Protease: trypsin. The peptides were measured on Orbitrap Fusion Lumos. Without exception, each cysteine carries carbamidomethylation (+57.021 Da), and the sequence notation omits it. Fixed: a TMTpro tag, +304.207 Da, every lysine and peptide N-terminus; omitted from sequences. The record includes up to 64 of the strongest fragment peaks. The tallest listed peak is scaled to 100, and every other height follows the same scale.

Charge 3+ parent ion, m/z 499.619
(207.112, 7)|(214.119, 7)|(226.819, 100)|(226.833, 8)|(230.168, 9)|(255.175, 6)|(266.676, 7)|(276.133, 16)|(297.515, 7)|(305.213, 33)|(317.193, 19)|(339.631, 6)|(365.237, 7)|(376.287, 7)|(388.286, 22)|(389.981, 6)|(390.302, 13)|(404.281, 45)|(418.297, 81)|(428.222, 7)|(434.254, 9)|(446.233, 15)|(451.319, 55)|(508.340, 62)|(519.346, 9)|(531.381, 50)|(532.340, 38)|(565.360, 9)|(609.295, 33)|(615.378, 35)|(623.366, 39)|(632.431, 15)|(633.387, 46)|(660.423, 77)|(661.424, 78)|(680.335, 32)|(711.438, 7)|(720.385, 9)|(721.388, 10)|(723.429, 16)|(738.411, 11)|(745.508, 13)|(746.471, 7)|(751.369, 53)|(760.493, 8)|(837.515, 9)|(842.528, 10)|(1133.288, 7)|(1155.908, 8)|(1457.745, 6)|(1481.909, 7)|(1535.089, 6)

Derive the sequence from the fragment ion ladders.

A neutral mass of 1495.835 Da follows from the precursor at m/z 499.619 with charge 3+.

Here is the y series, read from the C-terminus and starting from water plus a proton (19.018):
y? 317.193: +298.175 = residues not identified by this step
y? 446.233: +129.040 = E
y? 609.295: +163.062 = Y
y? 680.335: +71.040 = A
y? 751.369: +71.034 = A
From the end of the y ladder to the whole peptide (MH+): 745.47 = residues not identified by this step

The b series goes from the N-terminus, and its starting value is a proton (1.007):
b1 404.281: +403.274 = V with the terminal +304.21
b2 532.340: +128.059 = Q
b3 633.387: +101.047 = T
b4 746.471: +113.084 = L/I

So far the sequence reads VQTLAAYE<gap 298.175>, with masses in place of the unread parts. Each L may be isoleucine.

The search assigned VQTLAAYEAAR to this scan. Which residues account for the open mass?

The gap of 298.175 is AAR, calculated 298.175.
Calculated mass 1495.832 Da; observed 1495.835 Da.

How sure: 0.99
Annotation: whole tag at 305.213; y3+ at 317.193; a1+ at 376.287; b1+ at 404.281; y4-H2O+ at 428.222; y4+ at 446.233; b2+ at 532.340; y5+ at 609.295; b3-H2O+ at 615.378; b3+ at 633.387; y6+ at 680.335; b4+ at 746.471; y7+ at 751.369